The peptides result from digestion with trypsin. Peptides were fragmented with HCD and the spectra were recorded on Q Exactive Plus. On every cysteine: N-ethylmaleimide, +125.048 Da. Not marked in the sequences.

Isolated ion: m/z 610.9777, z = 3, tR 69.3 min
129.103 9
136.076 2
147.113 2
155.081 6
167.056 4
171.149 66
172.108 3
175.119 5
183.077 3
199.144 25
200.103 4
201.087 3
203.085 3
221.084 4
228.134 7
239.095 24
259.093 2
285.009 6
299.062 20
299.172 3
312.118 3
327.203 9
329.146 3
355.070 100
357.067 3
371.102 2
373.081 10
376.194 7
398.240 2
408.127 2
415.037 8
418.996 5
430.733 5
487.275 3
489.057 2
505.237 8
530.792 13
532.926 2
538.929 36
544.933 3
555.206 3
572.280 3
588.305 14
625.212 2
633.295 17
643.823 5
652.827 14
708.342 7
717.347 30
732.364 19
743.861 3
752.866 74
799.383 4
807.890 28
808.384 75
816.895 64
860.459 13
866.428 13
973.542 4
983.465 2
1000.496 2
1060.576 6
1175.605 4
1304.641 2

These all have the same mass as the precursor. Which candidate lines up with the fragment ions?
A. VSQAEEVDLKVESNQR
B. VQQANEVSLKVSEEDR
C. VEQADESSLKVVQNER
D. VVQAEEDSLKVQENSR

VVQAEEDSLKVQENSR, choice D. b and y ions matched in the spectrum: 8 for A, 3 for B, 2 for C and 22 for D.

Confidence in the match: firm, 99%
Marked peaks: 175.119 [y1 +R], 376.194 [y3 +NS], 505.237 [y4 +E], 633.295 [y5 +Q], 732.364 [y6 +V], 860.459 [y7 +K], 430.733 [y7(2+)], 973.542 [y8 +L], 487.275 [y8(2+)], 1060.576 [y9 +S], 530.792 [y9(2+)], 1175.605 [y10 +D], 588.305 [y10(2+)], 1304.641 [y11 +E], 652.827 [y11(2+)], 717.347 [y12(2+) +E], 752.866 [y13(2+) +A], 816.895 [y14(2+) +Q], 544.933 [y14(3+)], 866.428 [y15(2+) +V], 199.144 [b2 +VV], 327.203 [b3 +Q], 398.240 [b4 +A], 643.823 [y11-H2O(2+)], 708.342 [y12-H2O(2+)], 743.861 [y13-H2O(2+)], 807.890 [y14-H2O(2+)], 808.384 [y14-NH3(2+)], 171.149 [a2], 172.108 [internal QA-CO], 183.077 [internal AE-H2O], 200.103 [internal QA], 201.087 [internal AE], 228.134 [internal VQ], 259.093 [internal EE], 299.172 [internal VQA], 329.146 [internal QAE]